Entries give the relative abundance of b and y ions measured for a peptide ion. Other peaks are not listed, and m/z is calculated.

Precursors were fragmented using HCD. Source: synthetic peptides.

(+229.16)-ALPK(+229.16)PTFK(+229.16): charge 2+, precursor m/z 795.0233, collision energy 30
(1175.755 100%) <y6>
(588.381 90%) <y6^2>
(414.291 87%) <b2>
(721.445 55%) <y4>
(644.923 50%) <y7^2>
(301.207 42%) <b1>
(868.602 33%) <b4>
(1288.839 18%) <y7>
(376.276 13%) <y1>
(1213.771 7%) <b7>
(523.344 6%) <y2>
(607.389 6%) <b7^2>
(434.805 5%) <b4^2>
(1078.703 5%) <y5>
(1066.703 4%) <b6>
(511.344 2%) <b3>
(533.855 2%) <b6^2>
(624.392 2%) <y3>
(539.855 1%) <y5^2>

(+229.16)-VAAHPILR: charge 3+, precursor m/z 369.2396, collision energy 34
(471.313 100%) <b3>
(498.340 77%) <y4>
(400.276 72%) <b2>
(401.287 43%) <y3>
(288.203 25%) <y2>
(175.119 24%) <y1>
(249.674 23%) <y4^2>
(329.239 15%) <b1>
(608.372 7%) <b4>
(304.690 4%) <b4^2>
(318.203 2%) <y5^2>
(635.399 2%) <y5>

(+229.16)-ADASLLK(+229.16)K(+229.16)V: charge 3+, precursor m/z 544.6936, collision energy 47
(416.234 100%) <b2>
(574.303 58%) <b4>
(687.387 43%) <b5>
(475.344 37%) <y2>
(301.207 35%) <b1>
(487.271 29%) <b3>
(800.472 25%) <b6>
(608.923 13%) <y7^2>
(579.368 8%) <b7^2>
(473.347 6%) <y4^2>
(666.437 5%) <y8^2>
(832.602 5%) <y3>
(945.686 5%) <y4>
(416.805 4%) <y3^2>
(529.889 4%) <y5^2>
(573.405 4%) <y6^2>

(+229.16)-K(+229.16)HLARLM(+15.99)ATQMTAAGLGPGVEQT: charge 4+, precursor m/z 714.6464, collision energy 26
(686.057 100%) <b15^3>
(742.759 68%) <b17^3>
(1028.582 47%) <b15^2>
(667.050 35%) <b14^3>
(643.371 34%) <b13^3>
(723.752 29%) <b16^3>
(687.331 27%) <y7>
(630.309 19%) <y6>
(1085.124 19%) <b16^2>
(619.692 18%) <b12^3>
(1113.634 18%) <b17^2>
(248.124 17%) <y2>
(794.117 17%) <b19^3>
(377.167 11%) <y3>
(1000.071 11%) <b14^2>
(964.552 9%) <b13^2>
(929.034 8%) <b12^2>
(586.009 7%) <b11^3>
(827.140 7%) <b20^3>
(878.510 6%) <b11^2>
(120.066 4%) <y1>

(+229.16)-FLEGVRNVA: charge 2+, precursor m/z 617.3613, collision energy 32
(466.282 100%) <b6^2>
(523.303 72%) <b7^2>
(615.357 71%) <y6>
(619.365 68%) <b3>
(572.837 65%) <b8^2>
(377.239 60%) <b1>
(857.484 34%) <y8>
(676.387 32%) <b4>
(490.323 30%) <b2>
(775.455 29%) <b5>
(744.400 20%) <y7>
(459.267 10%) <y4>
(189.123 9%) <y2>
(558.336 6%) <y5>
(303.166 4%) <y3>

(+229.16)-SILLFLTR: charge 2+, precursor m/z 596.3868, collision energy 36
(656.454 100%) <b4>
(175.119 86%) <y1>
(803.523 81%) <b5>
(543.370 58%) <b3>
(317.202 33%) <b1>
(430.286 26%) <b2>
(875.571 25%) <y7>
(916.607 23%) <b6>
(762.487 22%) <y6>
(649.403 12%) <y5>
(1017.655 8%) <b7>
(276.167 7%) <y2>

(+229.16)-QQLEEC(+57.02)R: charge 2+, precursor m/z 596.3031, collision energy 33
(335.150 100%) <y2>
(857.457 66%) <b5>
(728.414 44%) <b4>
(464.192 27%) <y3>
(175.119 26%) <y1>
(358.229 26%) <b1>
(486.287 26%) <b2>
(599.371 23%) <b3>
(834.377 15%) <y6>
(1017.487 10%) <b6>
(706.319 9%) <y5>
(593.235 7%) <y4>

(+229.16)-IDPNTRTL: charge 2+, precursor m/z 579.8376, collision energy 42
(701.394 100%) <y6>
(458.281 89%) <b2>
(343.254 14%) <b1>
(669.377 11%) <b4>
(233.150 6%) <y2>
(555.334 6%) <b3>
(770.425 4%) <b5>
(463.766 3%) <b6^2>
(816.421 3%) <y7>
(132.102 2%) <y1>
(389.251 2%) <y3>
(490.298 2%) <y4>

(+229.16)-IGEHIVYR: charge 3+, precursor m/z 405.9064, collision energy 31
(529.318 100%) <b3>
(437.251 60%) <y3>
(550.335 51%) <y4>
(333.692 27%) <b4^2>
(666.377 24%) <b4>
(175.119 22%) <y1>
(400.276 15%) <b2>
(338.182 14%) <y2>
(344.200 7%) <y5^2>
(343.254 6%) <b1>
(873.458 5%) <y7>
(687.394 4%) <y5>
(390.234 3%) <b5^2>

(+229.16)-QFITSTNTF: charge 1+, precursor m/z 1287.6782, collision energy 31
(505.297 100%) <b2>
(618.381 85%) <b3>
(358.229 58%) <b1>
(719.429 56%) <b4>
(806.461 31%) <b5>
(1021.552 28%) <b7>
(907.509 18%) <b6>
(1122.599 13%) <b8>
(267.134 1%) <y2>

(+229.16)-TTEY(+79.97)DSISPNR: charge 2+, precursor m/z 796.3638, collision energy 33
(673.363 100%) <y6>
(473.247 63%) <y4>
(919.365 62%) <b5>
(386.215 54%) <y3>
(175.119 33%) <y1>
(331.218 33%) <b1>
(1119.481 20%) <b7>
(1261.510 16%) <y10>
(561.308 15%) <b3>
(432.266 14%) <b2>
(1006.397 14%) <b6>
(1206.513 14%) <b8>
(1417.609 12%) <b10>
(586.331 8%) <y5>
(1031.419 7%) <y8>
(1160.462 6%) <y9>
(804.338 5%) <b4>
(289.162 3%) <y2>

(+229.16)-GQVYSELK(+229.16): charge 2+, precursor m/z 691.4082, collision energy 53
(415.250 100%) <b2>
(287.192 73%) <b1>
(514.319 25%) <b3>
(376.276 17%) <y1>
(677.382 10%) <b4>
(489.360 8%) <y2>
(764.414 5%) <b5>
(705.434 2%) <y4>
(893.457 2%) <b6>
(618.402 1%) <y3>
(868.498 1%) <y5>